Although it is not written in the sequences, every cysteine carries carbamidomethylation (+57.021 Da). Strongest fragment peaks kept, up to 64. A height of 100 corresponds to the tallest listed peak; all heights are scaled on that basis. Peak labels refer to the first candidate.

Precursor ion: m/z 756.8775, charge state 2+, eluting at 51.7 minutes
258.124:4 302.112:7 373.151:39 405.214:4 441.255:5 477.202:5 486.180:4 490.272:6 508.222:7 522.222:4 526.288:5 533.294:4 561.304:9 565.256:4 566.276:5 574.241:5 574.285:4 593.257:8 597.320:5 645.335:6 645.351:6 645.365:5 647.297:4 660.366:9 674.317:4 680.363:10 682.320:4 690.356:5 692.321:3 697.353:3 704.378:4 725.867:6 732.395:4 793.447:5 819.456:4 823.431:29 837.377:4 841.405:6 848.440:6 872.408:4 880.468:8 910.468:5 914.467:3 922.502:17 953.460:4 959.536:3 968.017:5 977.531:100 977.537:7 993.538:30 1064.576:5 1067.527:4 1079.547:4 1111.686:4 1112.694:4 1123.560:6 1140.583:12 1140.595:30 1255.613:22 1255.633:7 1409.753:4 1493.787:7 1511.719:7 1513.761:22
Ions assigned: 680.363 = y6, 793.447 = y7 +L, 977.531 = y9 +PS, 1140.595 = y10 +Y, 1255.613 = y11 +D, 258.124 = b2 +AW, 373.151 = b3 +D, 1123.560 = y10-NH3, 526.288 = int. PSLLD
Peptide: AWDYPSLLDAYAK, probability 99%
Elemental formula: C72H101N15O21
Share of listed intensity explained: 38%
Bonds covered: 5 of 12
Order not shown by the fragments: A1-W2, P5-S6, L8-K13

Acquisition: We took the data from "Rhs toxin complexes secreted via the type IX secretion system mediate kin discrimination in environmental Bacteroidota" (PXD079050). The sample material stems from Chryseobacterium nematophagum. Conditions of this sample: material: culture supernatant (secreted proteins); time: overnight culture; extract: TCA precipitation. Enzyme: trypsin. The spectra were recorded on timsTOF HT.